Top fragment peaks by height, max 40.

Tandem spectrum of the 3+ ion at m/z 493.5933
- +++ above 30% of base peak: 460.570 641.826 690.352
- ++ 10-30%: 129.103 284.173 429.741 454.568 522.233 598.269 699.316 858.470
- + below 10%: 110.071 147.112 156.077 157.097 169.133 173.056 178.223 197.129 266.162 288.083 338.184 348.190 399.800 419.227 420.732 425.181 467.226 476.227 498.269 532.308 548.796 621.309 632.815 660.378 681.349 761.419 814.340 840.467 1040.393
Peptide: VPGETHPTQLAGGSK [very strong]
Mass error: +3.8 ppm; Bond coverage: 11 of 14; Observed mass: 1477.758 Da
Fragment assignments:
mz,ion
110.071,Imm-H
129.103,y1-H2O
147.112,y1
169.133,a2
197.129,b2
348.190,y4
419.227,y5
420.732,y9-H2O²⁺
425.181,int GETH
429.741,y9²⁺
460.570,y14³⁺
498.269,y10²⁺
522.233,int PGETH
532.308,y6
548.796,y11²⁺
621.309,b6
632.815,y13-H2O²⁺
641.826,y13²⁺
660.378,y7
681.349,y14-H2O²⁺
690.352,y14²⁺
761.419,y8
840.467,y9-H2O
858.470,y9

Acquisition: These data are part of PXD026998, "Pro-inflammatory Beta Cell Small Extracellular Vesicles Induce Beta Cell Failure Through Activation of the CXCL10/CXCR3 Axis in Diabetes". Taxonomy: Mus musculus. Pelleted small EVs lysed in 2% SDS, BCA quantified, trypsin digested overnight; nanoLC-MS/MS on Orbitrap Fusion Lumos in data-dependent mode; MaxQuant/Andromeda search against mouse SwissProt, label-free with match between runs. Conditions of this sample: strain: MIN6; material: small extracellular vesicles from beta cells. The protease used was trypsin. The peptide ions were fragmented by HCD; the mass spectrometer was Orbitrap Fusion Lumos.